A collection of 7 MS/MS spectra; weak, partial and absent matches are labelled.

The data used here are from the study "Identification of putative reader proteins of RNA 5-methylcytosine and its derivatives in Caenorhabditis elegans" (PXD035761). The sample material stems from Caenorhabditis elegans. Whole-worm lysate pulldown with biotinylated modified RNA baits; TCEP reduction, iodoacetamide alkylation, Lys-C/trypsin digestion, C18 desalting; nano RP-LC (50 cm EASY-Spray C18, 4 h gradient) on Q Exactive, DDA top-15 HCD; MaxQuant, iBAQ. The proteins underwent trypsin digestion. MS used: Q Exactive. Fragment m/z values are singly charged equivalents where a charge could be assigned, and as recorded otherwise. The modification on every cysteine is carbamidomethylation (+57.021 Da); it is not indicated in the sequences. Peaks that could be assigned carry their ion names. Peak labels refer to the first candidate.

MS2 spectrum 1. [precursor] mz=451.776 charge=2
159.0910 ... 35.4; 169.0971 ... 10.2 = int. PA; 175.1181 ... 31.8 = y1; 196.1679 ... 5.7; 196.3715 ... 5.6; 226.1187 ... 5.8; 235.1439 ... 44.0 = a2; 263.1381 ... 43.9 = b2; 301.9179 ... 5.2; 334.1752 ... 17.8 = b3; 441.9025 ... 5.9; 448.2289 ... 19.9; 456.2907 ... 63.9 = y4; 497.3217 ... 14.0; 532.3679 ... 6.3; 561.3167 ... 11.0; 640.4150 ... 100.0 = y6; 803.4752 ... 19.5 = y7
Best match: VYAIPAIR, near certain, 99%
Backbone bonds with an ion: 5 of 7

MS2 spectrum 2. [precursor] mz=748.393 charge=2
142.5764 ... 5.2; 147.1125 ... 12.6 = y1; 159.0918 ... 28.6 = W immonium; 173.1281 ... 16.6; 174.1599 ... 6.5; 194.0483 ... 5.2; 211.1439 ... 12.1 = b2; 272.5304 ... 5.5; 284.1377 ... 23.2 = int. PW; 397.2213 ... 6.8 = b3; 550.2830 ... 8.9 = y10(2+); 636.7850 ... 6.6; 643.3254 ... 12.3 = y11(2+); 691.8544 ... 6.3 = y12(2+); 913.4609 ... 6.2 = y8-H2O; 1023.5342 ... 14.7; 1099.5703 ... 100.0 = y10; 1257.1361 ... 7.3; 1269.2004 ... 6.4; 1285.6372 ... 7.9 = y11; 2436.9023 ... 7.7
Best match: IPWPAELNEAVEK, very likely, 90%
Backbone bonds with an ion: 4 of 12

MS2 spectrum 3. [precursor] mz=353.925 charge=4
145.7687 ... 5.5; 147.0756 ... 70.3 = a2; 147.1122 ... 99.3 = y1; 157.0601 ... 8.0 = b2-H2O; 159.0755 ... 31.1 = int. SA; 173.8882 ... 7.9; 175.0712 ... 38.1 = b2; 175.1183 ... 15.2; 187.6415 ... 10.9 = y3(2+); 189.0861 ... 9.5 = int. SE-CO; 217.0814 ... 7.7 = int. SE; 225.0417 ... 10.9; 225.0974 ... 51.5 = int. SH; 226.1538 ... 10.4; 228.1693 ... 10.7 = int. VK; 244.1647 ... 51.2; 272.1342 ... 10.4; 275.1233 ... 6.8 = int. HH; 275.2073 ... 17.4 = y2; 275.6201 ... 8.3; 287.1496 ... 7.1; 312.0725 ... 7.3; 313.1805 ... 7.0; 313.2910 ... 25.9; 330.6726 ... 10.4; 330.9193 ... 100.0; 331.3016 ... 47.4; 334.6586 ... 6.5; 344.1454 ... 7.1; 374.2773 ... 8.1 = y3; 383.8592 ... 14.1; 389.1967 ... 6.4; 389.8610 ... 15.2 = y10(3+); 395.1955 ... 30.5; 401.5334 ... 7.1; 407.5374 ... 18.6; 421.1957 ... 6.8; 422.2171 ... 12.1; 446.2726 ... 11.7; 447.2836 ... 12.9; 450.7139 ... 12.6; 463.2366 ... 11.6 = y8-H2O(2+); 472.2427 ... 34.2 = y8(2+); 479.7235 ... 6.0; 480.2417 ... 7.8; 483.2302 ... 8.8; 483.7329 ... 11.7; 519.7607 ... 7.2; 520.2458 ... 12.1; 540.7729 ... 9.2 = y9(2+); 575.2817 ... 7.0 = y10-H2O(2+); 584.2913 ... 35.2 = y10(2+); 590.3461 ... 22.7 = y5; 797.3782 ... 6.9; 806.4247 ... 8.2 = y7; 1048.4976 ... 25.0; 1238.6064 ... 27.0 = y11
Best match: SSASHHSESEVKK, near certain, 99%
Backbone bonds with an ion: 9 of 12

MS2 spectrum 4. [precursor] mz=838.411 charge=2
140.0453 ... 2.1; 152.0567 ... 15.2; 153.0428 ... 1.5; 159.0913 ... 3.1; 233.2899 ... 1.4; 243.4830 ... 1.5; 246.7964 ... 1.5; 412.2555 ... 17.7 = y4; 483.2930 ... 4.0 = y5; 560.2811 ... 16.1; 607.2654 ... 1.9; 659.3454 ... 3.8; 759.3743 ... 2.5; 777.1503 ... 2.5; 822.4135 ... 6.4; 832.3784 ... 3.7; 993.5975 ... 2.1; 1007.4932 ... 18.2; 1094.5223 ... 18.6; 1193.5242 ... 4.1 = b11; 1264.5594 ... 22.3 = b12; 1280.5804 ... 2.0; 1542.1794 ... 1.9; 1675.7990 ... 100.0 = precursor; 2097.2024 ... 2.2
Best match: RPASGGFEDFEAPPAK, toss-up, 60%; none of these, toss-up, 40%

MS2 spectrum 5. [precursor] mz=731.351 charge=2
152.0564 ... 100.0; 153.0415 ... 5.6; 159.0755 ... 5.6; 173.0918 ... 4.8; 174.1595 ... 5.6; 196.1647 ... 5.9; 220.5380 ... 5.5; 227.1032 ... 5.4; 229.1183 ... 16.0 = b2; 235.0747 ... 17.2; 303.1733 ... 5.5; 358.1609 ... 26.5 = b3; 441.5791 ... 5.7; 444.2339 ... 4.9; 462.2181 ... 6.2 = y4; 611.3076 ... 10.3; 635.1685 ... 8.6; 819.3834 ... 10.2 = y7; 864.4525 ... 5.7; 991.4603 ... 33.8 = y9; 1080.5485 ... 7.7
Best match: IDEITAEVEDAEK, very likely, 90%
Backbone bonds with an ion: 5 of 12

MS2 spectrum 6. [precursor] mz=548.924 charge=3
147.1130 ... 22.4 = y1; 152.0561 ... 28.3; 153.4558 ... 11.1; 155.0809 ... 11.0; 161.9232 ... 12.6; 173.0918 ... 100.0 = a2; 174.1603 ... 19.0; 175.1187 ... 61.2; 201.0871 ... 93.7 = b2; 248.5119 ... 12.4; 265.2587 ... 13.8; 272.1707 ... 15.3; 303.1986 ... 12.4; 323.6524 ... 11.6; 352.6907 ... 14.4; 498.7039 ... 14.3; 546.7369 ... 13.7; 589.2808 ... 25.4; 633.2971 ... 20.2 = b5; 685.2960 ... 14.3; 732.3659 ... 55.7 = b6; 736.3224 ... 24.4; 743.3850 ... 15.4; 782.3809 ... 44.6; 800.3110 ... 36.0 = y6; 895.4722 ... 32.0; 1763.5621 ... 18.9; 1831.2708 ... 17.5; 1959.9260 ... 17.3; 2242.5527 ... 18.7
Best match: AEREFVIDEDFM[Oxidation]K, near certain, 99%
Backbone bonds with an ion: 5 of 12

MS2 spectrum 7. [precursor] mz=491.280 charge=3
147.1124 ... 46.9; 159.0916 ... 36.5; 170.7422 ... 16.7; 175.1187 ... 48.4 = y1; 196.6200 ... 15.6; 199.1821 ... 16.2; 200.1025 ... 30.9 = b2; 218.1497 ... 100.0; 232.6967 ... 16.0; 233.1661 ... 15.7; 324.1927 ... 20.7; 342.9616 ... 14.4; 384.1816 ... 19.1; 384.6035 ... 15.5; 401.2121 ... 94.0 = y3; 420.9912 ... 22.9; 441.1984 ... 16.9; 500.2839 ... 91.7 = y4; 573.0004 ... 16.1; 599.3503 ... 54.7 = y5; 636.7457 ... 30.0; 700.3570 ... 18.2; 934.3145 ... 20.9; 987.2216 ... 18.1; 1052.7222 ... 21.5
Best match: AQLFALTQVVPER, very likely, 90%
Backbone bonds with an ion: 5 of 12